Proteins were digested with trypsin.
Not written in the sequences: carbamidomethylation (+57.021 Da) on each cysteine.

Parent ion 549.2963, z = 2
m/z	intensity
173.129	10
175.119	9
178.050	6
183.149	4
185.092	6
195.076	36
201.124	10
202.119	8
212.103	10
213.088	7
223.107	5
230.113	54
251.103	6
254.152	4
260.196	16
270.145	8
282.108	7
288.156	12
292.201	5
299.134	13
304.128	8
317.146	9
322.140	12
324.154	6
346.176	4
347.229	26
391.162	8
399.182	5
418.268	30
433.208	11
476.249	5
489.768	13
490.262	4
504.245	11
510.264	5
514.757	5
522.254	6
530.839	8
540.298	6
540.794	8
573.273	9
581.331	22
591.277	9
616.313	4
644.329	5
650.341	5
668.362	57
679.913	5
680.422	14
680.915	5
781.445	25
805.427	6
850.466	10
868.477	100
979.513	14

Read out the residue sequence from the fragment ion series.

Precursor m/z 549.2963, charge 2+, neutral mass 1096.578 Da.

Starting from water plus a proton (19.018), the y series reads from the C-terminus:
y2 260.196: +241.178 = a gap (could be K + L/I, in either order)
y3 347.229: +87.033 = S
y4 418.268: +71.039 = A
y5 581.331: +163.063 = Y
y6 668.362: +87.031 = S
y7 781.445: +113.083 = L/I
y8 868.477: +87.032 = S
Step from the final y ion to the whole peptide (MH+): 229.11 = a gap (could be Q + T, in either order)

From a start of one proton (1.007), the b ions read from the N-terminal end:
b2 230.113: +229.106 = a gap (could be Q + T, in either order)
b3 317.146: +87.033 = S

Partial sequence: <gap 229.106>SLSYAS<gap 241.178>. Each L may be isoleucine.

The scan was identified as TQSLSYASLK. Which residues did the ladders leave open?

229.106 = TQ (calculated 229.106)
241.178 = LK (calculated 241.179)
Peptide mass: 1096.576 Da (calculated).

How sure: 99%
Fragment ions: y(2) 260.196 | y(3) 347.229 | y(4) 418.268 | y(5) 581.331 | y(6) 668.362 | y(7) 781.445 | y(8) 868.477 | b(2) 230.113 | b(3) 317.146 | y(8)-H2O 850.466 | y(9)-NH3 979.513 | y(9)-H2O^2 489.768 | y(9)-NH3^2 490.262 | b(2)-H2O 212.103 | b(2)-NH3 213.088 | b(3)-H2O 299.134 | a(2) 202.119 | internal-SL-CO 173.129 | internal-SL 201.124 | internal-SY-CO 223.107 | internal-SY 251.103 | internal-SLS-H2O 270.145 | internal-SLS 288.156 | internal-SYA-H2O 304.128 | internal-SYA 322.140